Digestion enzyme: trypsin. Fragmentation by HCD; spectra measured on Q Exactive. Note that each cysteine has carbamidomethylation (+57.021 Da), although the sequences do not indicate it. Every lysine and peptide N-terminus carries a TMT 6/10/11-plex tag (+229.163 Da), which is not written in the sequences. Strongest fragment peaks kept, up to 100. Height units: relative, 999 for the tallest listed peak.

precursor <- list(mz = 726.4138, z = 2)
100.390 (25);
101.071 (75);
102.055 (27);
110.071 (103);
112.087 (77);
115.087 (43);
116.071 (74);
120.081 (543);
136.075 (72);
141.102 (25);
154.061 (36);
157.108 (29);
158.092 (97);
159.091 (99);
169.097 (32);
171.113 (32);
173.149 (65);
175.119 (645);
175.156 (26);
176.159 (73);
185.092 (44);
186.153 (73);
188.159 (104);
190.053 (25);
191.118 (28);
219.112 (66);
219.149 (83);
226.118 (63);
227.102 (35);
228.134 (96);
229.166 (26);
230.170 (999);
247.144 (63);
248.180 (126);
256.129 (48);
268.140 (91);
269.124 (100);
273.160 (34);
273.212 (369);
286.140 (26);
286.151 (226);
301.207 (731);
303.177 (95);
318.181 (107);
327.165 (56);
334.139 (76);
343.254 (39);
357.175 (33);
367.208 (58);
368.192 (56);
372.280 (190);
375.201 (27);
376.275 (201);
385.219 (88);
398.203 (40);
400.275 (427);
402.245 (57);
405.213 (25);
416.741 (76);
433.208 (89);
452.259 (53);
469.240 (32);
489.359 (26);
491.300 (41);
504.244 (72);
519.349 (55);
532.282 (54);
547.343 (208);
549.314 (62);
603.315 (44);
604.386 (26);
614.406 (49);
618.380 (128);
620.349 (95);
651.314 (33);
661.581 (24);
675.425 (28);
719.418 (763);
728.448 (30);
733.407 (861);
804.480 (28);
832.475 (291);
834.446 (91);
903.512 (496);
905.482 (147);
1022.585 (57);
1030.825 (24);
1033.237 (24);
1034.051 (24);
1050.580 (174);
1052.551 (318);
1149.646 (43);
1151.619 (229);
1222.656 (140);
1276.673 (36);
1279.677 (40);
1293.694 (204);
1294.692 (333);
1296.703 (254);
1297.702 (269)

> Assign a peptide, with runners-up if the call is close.
AVFADVAFVQR (99%)

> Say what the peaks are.
Q immonium (101.071) | R-NH3 immonium (112.087) | F immonium (120.081) | y1-H2O (157.108) | y1-NH3 (158.092) | internal-VA (171.113) | y1 (175.119) | internal-FA-CO (191.118) | internal-FA (219.112) | internal-VF-CO (219.149) | internal-VQ (228.134) | tag ion (230.170) | internal-VF (247.144) | a1 (273.212) | internal-ADV (286.140) | y2-NH3 (286.151) | b1 (301.207) | y2 (303.177) | internal-VFA (318.181) | internal-FAD (334.139) | internal-ADVA (357.175) | a2 (372.280) | internal-FVQ (375.201) | y3-NH3 (385.219) | b2 (400.275) | y3 (402.245) | internal-VFAD (433.208) | a3 (519.349) | y4-NH3 (532.282) | b3 (547.343) | y4 (549.314) | b4 (618.380) | y5 (620.349) | y6 (719.418) | b5 (733.407) | a6 (804.480) | b6 (832.475) | y7 (834.446) | b7 (903.512) | y8 (905.482) | a8 (1022.585) | b8 (1050.580) | y9 (1052.551) | b9 (1149.646) | y10 (1151.619)

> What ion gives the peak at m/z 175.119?
m/z 175.119 corresponds to y1, i.e. the last residue (R), charge 1+.

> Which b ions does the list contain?
b1, b2, b3, b4, b5, b6, b7, b8 and b9.